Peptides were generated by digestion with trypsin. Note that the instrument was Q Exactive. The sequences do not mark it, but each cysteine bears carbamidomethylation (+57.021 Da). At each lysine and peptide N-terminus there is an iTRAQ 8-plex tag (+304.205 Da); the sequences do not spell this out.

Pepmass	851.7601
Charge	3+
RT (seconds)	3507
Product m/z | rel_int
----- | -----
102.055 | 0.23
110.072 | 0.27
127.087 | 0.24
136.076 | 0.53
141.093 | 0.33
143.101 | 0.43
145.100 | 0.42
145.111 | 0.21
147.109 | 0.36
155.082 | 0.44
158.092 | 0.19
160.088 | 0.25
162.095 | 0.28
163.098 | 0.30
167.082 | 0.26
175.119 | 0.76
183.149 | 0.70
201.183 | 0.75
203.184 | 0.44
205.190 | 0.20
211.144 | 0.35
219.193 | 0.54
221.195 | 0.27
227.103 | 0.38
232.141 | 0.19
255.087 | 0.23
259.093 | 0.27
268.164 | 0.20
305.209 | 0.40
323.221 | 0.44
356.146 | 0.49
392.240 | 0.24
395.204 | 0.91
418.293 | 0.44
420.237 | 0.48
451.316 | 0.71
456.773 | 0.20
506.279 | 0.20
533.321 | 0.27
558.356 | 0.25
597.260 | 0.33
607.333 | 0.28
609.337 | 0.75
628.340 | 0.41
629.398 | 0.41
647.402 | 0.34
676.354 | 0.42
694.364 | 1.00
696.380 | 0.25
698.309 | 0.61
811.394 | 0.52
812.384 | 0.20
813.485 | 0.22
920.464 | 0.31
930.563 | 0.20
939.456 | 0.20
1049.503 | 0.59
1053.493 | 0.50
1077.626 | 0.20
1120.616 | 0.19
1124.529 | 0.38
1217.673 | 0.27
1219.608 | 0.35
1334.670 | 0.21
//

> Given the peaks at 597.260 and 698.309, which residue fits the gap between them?
The spacing comes out at 101.049. That corresponds to threonine (T), residue mass 101.048.

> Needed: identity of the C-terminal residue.
Arginine, i.e. R.

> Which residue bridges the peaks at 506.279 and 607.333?
For a gap of 101.054, the match is threonine (T), with residue mass 101.048.

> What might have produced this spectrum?
SNTSPEELGPLANQLTSDYGR, confident, 99%

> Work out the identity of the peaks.
694.364 (b4); 395.204 (y3); 175.119 (y1); 698.309 (y6); 1049.503 (b7); 136.076 (imm. Y); 811.394 (y7); 1053.493 (y9); 356.146 (internal-PEE); 676.354 (b4-H2O); 1124.529 (y10); 1219.608 (b9); 597.260 (y5); 920.464 (b6); 607.333 (b3); 392.240 (b1); 102.055 (imm. E); 1334.670 (y12); 268.164 (internal-LGP); 939.456 (y8); 506.279 (b2); 232.141 (y2); 158.092 (y1-NH3)

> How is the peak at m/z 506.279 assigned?
The peak at m/z 506.279 belongs to b2, i.e. the first 2 residues (SN), charge 1+.

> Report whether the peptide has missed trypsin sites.
The peptide contains none.

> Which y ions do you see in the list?
y1, y2, y3, y5, y6, y7, y8, y9, y10 and y12.